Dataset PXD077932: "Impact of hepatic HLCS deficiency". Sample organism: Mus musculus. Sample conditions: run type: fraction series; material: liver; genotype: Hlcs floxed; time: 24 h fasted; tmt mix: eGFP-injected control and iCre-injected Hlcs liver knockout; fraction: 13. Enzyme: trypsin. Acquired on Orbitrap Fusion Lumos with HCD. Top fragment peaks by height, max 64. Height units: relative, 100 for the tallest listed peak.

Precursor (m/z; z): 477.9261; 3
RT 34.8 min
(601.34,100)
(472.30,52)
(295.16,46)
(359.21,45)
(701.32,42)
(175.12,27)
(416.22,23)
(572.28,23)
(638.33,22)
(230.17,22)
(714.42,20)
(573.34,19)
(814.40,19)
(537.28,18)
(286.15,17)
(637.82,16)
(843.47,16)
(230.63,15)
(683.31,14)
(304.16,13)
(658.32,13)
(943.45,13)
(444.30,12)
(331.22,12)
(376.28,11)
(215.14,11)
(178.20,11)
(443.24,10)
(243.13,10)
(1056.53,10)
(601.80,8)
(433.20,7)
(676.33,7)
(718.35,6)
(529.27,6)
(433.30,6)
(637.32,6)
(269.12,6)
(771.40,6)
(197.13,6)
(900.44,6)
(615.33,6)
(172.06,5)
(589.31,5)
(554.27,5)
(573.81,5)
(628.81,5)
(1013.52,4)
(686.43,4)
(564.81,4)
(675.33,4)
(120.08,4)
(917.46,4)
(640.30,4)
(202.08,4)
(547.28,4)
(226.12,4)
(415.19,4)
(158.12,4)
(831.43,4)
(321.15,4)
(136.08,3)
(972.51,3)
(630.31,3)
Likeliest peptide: [+229.1629]-ELEIEERER (0.99)
PTMs: a TMT 6/10/11-plex tag on the N-terminus
Formula: C57[13C]4H103N16[15N]O22
Error: -0.2 ppm
Intensity explained: 74%
Bond coverage: 8 of 8
From protein: Eukaryotic translation initiation factor 3 subunit A (Eif3a, P23116)
Protein positions: 862-870
Taxon: Mus musculus
Neutral mass: 1430.756 Da
Order not fixed by the main ion series: none
Fragment matches:
175.12  y1
215.14  LE-CO internal
230.17  intact tag
230.63  y3++
243.13  LE internal
286.15  y2-H2O
295.16  y4++
304.16  y2
331.22  a1
359.21  b1
415.19  EER internal
416.22  y6++
443.24  y3-NH3
444.30  a2
472.30  b2
537.28  y8++
564.81  b7++
572.28  y4-NH3
573.34  a3
589.31  y4
601.34  b3
686.43  a4
701.32  y5-NH3
714.42  b4
718.35  y5
814.40  y6-NH3
831.43  y6
843.47  b5
943.45  y7-NH3
972.51  b6
1056.53  y8-NH3